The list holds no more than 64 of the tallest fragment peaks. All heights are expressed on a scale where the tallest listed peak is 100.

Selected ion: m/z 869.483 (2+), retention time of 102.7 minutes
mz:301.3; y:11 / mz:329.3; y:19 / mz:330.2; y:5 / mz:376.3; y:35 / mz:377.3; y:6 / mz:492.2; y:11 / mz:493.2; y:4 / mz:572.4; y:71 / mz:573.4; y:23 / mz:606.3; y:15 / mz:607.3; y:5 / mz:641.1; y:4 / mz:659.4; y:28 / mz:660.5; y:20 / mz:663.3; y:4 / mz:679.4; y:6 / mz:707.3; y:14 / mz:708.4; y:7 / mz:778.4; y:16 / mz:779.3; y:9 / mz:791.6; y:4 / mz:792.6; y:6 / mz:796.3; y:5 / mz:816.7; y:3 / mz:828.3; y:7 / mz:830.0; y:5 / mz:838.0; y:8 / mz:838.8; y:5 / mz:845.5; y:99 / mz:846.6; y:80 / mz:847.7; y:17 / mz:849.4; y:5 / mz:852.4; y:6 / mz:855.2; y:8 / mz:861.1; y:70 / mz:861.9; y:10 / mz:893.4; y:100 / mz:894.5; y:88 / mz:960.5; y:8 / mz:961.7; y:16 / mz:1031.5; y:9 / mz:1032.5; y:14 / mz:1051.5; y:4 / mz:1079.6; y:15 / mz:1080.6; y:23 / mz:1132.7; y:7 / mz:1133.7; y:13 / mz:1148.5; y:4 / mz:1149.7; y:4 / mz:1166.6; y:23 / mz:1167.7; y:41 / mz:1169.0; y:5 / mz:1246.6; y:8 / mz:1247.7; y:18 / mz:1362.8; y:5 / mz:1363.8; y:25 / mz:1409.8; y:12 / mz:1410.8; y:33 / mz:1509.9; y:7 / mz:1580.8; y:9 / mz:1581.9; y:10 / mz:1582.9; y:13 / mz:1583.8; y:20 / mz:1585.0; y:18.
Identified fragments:
m/z 893.4: b6
m/z 845.5: y5
m/z 572.4: y3
m/z 376.3: y1
m/z 659.4: y4
m/z 1166.6: b8
m/z 573.4: y3 isotope
m/z 329.3: b1
m/z 778.4: b5
m/z 606.3: b3
m/z 1079.6: b7
m/z 707.3: b4
m/z 1409.8: y10
m/z 492.2: b2
m/z 301.3: a1
m/z 779.3: b5 isotope
m/z 1031.5: y7
m/z 960.5: y6
m/z 708.4: b4 isotope
m/z 1132.7: y8
m/z 679.4: a4
m/z 377.3: y1 isotope
m/z 1362.8: b10
m/z 607.3: b3 isotope
m/z 1149.7: b8-NH3
m/z 493.2: b2 isotope
m/z 1148.5: b8-H2O
m/z 1051.5: a7
First choice: (+229.16)-VYNTADWSPVK(+229.16) [firm, 99%]
Molecular formula: C75[13C]8H126N16[15N]2O22
Monoisotopic mass: 1736.9503 Da
Share of listed intensity explained: 47%
Backbone bonds with an ion: 9 of 10
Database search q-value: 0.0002
Taxon: Paratrimastix pyriformis
Neutral mass: 1736.951 Da

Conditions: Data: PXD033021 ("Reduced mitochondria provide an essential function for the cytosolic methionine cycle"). The sample was obtained from Paratrimastix pyriformis. Sample details: material: cells; tmt channels: differential centrifugation subcellular fractions (LOPIT). Proteolysis was carried out with trypsin. The instrument in this experiment was Orbitrap Fusion; ions were fragmented by CID. Fragment tolerance: 0.5 m/z.